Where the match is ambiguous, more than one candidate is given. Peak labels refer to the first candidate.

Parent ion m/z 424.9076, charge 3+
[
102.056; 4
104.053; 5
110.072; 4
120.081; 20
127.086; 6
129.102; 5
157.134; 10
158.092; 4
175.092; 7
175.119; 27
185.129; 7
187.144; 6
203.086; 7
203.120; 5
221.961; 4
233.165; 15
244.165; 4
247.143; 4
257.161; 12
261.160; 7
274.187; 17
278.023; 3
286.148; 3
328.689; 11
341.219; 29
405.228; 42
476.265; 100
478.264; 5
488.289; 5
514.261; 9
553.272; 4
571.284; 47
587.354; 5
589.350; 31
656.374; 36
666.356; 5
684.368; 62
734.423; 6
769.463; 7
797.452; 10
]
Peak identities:
175.119,y1+
274.187,y2+
405.228,y3+
203.120,y3++
476.265,y4+
589.350,y5+
286.148,b2+
514.261,b4+
571.284,b5+
684.368,b6+
797.452,b7+
158.092,y1-NH3+
257.161,y2-NH3+
553.272,b5-H2O+
666.356,b6-H2O+
102.056,a1+
656.374,a6+
157.134,LA-CO internal
175.092,AM-CO internal
185.129,LA internal
203.086,AM internal
104.053,imm. M
Shortlist:
  ERVEGLLAMVR (99%)
Formula: C54H97N17O16S
Monoisotopic mass: 1271.7020 Da
Cleavages seen: 8 of 10
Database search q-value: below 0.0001
Order not shown by the fragments: E1-R2, V3-E4

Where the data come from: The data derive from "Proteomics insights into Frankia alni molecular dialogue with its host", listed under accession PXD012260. The sample derives from Frankia alni ACN14a. Sample details: strain: ACN14a. The proteins underwent trypsin digestion. Run on Q Exactive.